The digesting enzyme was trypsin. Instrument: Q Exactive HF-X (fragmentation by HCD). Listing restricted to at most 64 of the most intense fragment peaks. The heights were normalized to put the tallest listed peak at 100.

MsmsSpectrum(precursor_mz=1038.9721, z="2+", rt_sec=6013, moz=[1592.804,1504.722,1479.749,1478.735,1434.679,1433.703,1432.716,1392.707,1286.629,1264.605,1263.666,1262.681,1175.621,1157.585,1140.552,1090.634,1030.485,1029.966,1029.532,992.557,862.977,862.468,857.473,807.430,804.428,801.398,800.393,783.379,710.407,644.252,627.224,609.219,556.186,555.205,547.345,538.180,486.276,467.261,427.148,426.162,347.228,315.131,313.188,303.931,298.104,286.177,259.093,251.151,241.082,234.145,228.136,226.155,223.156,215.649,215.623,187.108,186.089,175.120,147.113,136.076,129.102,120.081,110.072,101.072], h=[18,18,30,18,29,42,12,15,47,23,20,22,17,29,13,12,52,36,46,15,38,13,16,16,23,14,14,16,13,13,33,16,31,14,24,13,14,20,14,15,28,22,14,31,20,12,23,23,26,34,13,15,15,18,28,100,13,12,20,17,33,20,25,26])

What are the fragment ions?
mz,ion
147.11,y1 +K
234.15,y2 +S
347.23,y3 +L
547.35,y5 +SL
710.41,y6 +Y
857.47,y7 +F
1029.53,y9 +GD
1157.59,y10 +Q
1286.63,y11 +E
1433.70,y12 +F
1504.72,y13 +A
186.09,b2 +QG
315.13,b3 +E
644.25,b6 +EEA
129.10,y1-18
1140.55,y10-17
298.10,b3-17
426.16,b4-18
427.15,b4-17
555.21,b5-18
556.19,b5-17
627.22,b6-17
101.07,a1
1029.97,precursor-18^2
241.08,int EE-18
259.09,int EE
120.08,imm(F)
136.08,imm(Y)

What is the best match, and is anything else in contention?
QGEEEAFEQGDFYSLLSK
Confidence in the match: near certain, 99%

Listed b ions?
b2, b3 and b6.

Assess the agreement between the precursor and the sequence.
The calculated m/z comes out at 1038.9735, for an error of -1.3 ppm.